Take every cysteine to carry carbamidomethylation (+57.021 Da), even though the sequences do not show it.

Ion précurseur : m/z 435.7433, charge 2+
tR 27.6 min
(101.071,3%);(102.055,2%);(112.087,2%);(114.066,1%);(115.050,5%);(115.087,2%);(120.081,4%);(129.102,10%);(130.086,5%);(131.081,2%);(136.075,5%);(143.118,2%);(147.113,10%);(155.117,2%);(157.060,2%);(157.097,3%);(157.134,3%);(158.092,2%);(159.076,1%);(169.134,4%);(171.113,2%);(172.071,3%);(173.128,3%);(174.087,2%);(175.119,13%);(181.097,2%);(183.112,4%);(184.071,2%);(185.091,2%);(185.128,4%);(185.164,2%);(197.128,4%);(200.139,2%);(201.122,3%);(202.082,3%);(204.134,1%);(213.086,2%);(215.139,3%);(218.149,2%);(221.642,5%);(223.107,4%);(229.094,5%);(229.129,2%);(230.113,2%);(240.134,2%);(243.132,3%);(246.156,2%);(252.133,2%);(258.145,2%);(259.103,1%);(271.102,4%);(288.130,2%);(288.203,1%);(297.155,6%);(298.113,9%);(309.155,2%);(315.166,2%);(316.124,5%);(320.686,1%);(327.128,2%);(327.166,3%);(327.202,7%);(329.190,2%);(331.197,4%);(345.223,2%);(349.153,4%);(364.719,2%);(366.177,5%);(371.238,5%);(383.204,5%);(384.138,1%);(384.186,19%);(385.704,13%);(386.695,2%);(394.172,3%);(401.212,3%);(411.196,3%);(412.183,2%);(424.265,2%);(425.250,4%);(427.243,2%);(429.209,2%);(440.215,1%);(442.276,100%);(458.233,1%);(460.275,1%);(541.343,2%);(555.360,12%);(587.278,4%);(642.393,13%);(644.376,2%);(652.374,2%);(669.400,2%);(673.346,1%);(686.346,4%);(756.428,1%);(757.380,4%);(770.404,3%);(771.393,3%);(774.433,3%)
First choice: GGNSLPVAR
Confidence in the match: very strong, 99%
Could also be: none found
Formula: C36H63N13O12
Error: +0.2 ppm
Matched intensity: 53%
Cleavages seen: 7 of 8
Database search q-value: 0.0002
Stretches of unproven order: none
Ions assigned:
112.087 → R-NH3 immonium
115.050 → b2
143.118 → int VA-CO
158.092 → y1-NH3
169.134 → int PV-CO
171.113 → int VA
172.071 → int GN
173.128 → int SL-CO
174.087 → int NS-CO
175.119 → y1
183.112 → int SL-H2O
184.071 → int NS-H2O
197.128 → int PV
201.122 → int SL
202.082 → int NS
221.642 → y4++
229.094 → b3
229.129 → y2-NH3
246.156 → y2
259.103 → int GNS
288.130 → a4
297.155 → int NSL-H2O
298.113 → b4-H2O
315.166 → int NSL
316.124 → b4
345.223 → y3
401.212 → a5
411.196 → b5-H2O
412.183 → b5-NH3
424.265 → y4-H2O
425.250 → y4-NH3
429.209 → b5
442.276 → y4
555.360 → y5
642.393 → y6
756.428 → y7

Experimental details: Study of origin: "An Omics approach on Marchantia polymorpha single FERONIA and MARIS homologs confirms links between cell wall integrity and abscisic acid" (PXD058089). The sample was sourced from Marchantia polymorpha. Sample conditions: run type: fraction series; material: thallus with rhizoids; pooled conditions: Tak-1, Tak-2, Mpfer-1, Mpmri-1; extract: strong cation exchange fractionation; fraction: SCX fraction 5. Digestion enzyme: trypsin. Instrument: Q Exactive Plus, HCD.